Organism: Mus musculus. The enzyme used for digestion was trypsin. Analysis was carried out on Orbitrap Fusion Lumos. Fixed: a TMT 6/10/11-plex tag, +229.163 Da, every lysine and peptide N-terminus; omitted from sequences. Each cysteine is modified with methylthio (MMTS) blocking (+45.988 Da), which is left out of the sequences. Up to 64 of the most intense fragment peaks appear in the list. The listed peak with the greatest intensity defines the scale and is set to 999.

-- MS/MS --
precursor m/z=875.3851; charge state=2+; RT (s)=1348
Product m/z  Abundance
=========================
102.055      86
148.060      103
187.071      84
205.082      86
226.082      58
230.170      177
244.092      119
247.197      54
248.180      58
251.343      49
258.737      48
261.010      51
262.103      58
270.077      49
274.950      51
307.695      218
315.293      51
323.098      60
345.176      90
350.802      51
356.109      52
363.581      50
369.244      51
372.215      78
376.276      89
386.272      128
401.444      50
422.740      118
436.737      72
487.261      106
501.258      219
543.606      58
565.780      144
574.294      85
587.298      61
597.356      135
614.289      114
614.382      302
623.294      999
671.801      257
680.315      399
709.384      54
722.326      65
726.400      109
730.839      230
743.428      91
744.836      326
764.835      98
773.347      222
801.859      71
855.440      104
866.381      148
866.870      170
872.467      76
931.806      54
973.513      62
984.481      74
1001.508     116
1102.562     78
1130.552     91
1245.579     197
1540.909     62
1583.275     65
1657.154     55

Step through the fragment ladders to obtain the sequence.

Precursor record: m/z 875.3851 | charge 2+ | neutral mass 1748.756 Da.

y ions in order from the C-terminus, measured from water plus a proton (19.018):
y1 148.060: +129.042 = E
y2 205.082: +57.022 = G
y3 262.103: +57.021 = G
Final y -> MH+: 1487.66 = a gap of unknown composition

From a start of one proton (1.007), the b ions read from the N-terminal end:
b1 386.272: +385.265 = R with the terminal +229.16
b3 614.382: +228.110 = a gap (could be D + L/I, or E + V, or M + P, in either order)
b4 743.428: +129.046 = E
b5 872.467: +129.039 = E
b6 1001.508: +129.041 = E
b7 1130.552: +129.044 = E
b8 1245.579: +115.027 = D

b 1245.579 plus y 262.103 differs from the neutral mass plus two protons by 243.09 = a gap (could be D + Q, or E + N, or G + W, in either order)

From these steps alone: R<gap 228.110>EEEED<gap 243.09>GGE.

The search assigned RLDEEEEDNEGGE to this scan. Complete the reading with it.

228.110: LD, 228.111 by calculation
243.09: NE, 243.086 by calculation
Its calculated mass is 1748.754 Da, and the precursor gives 1748.756.

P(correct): 99%
Ion assignments:
| m/z | ion |
|---|---|
| 148.060 | y1 |
| 205.082 | y2 |
| 262.103 | y3 |
| 386.272 | b1 |
| 614.382 | b3 |
| 743.428 | b4 |
| 872.467 | b5 |
| 1001.508 | b6 |
| 501.258 | b6²⁺ |
| 1130.552 | b7 |
| 565.780 | b7²⁺ |
| 1245.579 | b8 |
| 623.294 | b8²⁺ |
| 680.315 | b9²⁺ |
| 744.836 | b10²⁺ |
| 773.347 | b11²⁺ |
| 801.859 | b12²⁺ |
| 187.071 | y2-H2O |
| 244.092 | y3-H2O |
| 597.356 | b3-NH3 |
| 726.400 | b4-NH3 |
| 855.440 | b5-NH3 |
| 984.481 | b6-NH3 |
| 614.289 | b8-H2O²⁺ |
| 671.801 | b9-NH3²⁺ |
| 764.835 | b11-NH3²⁺ |
| 973.513 | a6 |
| 1102.562 | a7 |
| 866.381 | prec-H2O²⁺ |
| 866.870 | prec-NH3²⁺ |
| 102.055 | immonium E |
| 230.170 | cleaved tag |